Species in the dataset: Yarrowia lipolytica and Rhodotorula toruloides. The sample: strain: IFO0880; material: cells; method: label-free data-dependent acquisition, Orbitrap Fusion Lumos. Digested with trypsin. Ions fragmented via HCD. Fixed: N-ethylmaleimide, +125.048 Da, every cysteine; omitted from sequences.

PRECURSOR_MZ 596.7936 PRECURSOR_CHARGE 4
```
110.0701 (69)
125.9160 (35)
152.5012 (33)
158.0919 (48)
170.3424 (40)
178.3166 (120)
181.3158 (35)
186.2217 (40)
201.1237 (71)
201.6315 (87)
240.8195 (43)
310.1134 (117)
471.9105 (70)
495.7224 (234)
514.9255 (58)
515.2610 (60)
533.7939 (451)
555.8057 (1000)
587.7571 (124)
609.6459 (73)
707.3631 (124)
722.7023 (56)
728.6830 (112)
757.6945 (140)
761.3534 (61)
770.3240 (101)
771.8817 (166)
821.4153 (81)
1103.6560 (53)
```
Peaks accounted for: 201.6315 = y3(2+); 707.3631 = y13(2+); 471.9105 = y13(3+); 771.8817 = y14(2+); 514.9255 = y14(3+); 821.4153 = y15(2+); 609.6459 = y17(3+); 728.6830 = y20(3+); 757.6945 = y21(3+); 201.1237 = b2; 158.0919 = y1-NH3; 515.2610 = y14(3+) iso1
Best candidate: LSNDQNAVEGEDLAGRPTDARR - high, 90%
PTMs: none | Calculated monoisotopic mass: 2383.1476 Da | Explained intensity: 29% | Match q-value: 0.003